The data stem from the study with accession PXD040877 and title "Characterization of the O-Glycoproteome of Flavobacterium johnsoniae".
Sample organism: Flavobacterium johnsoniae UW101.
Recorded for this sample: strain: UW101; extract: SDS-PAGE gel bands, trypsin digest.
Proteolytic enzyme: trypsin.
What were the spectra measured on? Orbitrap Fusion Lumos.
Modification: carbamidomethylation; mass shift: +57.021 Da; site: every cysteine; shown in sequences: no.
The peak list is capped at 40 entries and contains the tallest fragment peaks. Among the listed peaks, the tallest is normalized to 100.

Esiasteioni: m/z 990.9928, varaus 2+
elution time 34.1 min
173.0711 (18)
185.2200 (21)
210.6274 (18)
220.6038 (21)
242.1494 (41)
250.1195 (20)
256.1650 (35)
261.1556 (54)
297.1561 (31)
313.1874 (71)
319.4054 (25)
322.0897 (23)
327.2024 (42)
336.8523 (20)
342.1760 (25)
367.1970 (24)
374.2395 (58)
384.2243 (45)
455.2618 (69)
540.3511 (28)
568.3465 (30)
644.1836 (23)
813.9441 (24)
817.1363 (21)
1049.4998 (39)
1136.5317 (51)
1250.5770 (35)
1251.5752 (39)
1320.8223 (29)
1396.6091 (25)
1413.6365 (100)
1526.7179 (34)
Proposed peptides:
* AALQALYNSTNGANW[+31.9898]INK (prob. 0.80)
Observed mass: 1979.971 Da
Assigned peaks: 242.15 LQ internal, 256.17 b_3, 261.16 y_2, 313.19 ALQ internal, 367.20 b_4-NH3, 374.24 y_3, 384.22 b_4, 455.26 b_5, 540.35 a_6, 568.35 b_6, 1049.50 y_9, 1136.53 y_10, 1250.58 y_11, 1251.58 y_11 13C, 1396.61 y_12-NH3, 1413.64 y_12, 1526.72 y_13